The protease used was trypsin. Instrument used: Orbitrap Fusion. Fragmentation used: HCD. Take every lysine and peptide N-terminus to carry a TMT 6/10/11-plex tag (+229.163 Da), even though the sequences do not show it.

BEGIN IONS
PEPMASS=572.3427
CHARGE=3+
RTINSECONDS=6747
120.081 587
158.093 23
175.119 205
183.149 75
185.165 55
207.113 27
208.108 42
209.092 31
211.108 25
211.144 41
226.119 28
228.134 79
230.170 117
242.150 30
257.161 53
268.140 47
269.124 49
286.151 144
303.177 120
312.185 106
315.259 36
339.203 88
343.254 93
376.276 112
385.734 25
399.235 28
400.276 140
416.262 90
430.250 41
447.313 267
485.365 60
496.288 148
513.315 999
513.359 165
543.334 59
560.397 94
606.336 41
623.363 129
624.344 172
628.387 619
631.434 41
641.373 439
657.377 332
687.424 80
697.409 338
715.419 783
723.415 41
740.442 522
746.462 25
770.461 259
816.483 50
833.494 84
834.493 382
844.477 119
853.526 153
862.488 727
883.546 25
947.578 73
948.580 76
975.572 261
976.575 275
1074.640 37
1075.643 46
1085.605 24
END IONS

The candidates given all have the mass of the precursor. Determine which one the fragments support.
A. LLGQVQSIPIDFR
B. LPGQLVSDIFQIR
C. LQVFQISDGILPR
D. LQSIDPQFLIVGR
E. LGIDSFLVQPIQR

Answer E: LGIDSFLVQPIQR. Match counts for b and y ions: 3 for A, 3 for B, 2 for C, 2 for D and 16 for E.

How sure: very strong, 99%
Identified fragments: 120.08 [imm(F)] | 158.09 [y1-NH3] | 175.12 [y1] | 183.15 [internal-PI-CO] | 211.14 [internal-PI] | 226.12 [internal-QP] | 228.13 [internal-VQ] | 230.17 [intact tag] | 242.15 [internal-IQ] | 257.16 [y4²⁺] | 286.15 [y2-NH3] | 303.18 [y2] | 315.26 [a1] | 339.20 [internal-QPI] | 343.25 [b1] | 399.24 [y3-NH3] | 400.28 [b2] | 416.26 [y3] | 485.37 [a3] | 496.29 [y4-NH3] | 513.32 [y4] | 513.36 [b3] | 624.34 [y5-NH3] | 628.39 [b4] | 641.37 [y5] | 687.42 [a5] | 697.41 [b5-H2O] | 715.42 [b5] | 723.42 [y6-NH3] | 740.44 [y6] | 834.49 [a6] | 844.48 [b6-H2O] | 853.53 [y7] | 862.49 [b6] | 947.58 [a7] | 948.58 [a7+i] | 975.57 [b7] | 976.58 [b7+i] | 1074.64 [b8] | 1075.64 [b8+i]